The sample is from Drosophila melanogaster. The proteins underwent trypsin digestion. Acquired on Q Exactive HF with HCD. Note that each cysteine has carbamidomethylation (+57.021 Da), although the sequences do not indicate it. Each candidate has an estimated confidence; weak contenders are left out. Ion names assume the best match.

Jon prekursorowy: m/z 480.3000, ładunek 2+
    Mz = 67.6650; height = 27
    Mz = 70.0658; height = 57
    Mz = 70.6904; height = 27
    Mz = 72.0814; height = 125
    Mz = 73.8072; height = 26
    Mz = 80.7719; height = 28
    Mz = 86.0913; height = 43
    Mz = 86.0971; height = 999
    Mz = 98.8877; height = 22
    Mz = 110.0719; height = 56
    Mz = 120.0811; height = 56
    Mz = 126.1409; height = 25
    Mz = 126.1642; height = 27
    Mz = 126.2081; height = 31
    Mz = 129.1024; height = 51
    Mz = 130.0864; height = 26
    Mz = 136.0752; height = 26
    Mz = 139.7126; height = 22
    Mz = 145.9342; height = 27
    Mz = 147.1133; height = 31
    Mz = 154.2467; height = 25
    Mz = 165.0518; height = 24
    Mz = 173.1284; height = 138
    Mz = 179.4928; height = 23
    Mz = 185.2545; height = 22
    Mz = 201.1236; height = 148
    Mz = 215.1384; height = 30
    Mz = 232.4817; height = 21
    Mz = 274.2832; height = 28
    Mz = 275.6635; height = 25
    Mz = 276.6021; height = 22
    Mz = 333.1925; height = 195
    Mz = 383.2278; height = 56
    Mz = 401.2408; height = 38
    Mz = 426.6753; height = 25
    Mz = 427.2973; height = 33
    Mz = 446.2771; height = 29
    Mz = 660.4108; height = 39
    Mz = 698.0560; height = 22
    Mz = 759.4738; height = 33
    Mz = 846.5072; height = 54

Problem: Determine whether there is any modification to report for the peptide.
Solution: No, nothing to report.

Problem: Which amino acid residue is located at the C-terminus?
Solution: K, lysine.

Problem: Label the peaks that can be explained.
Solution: {"y1+ +K": 147.1133, "y2+ +W": 333.1925, "y3+ +I": 446.2771, "y5+ +TL": 660.4108, "y6+ +V": 759.4738, "y7+ +S": 846.5072, "b2+ +IS": 201.1236, "b4+ +VT": 401.2408, "y1-H2O+": 129.1024, "y1-NH3+": 130.0864, "b4-H2O+": 383.2278, "a2+": 173.1284, "internal TL": 215.1384, "immonium V": 72.0814, "immonium L/I": 86.0971}

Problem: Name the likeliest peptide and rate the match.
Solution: ISVTLIWK (0.99)

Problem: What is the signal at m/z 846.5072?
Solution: The identity of the m/z 846.5072 peak is y7+: the last 7 residues (SVTLIWK), charge 1+.

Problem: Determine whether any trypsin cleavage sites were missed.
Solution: Count: 0.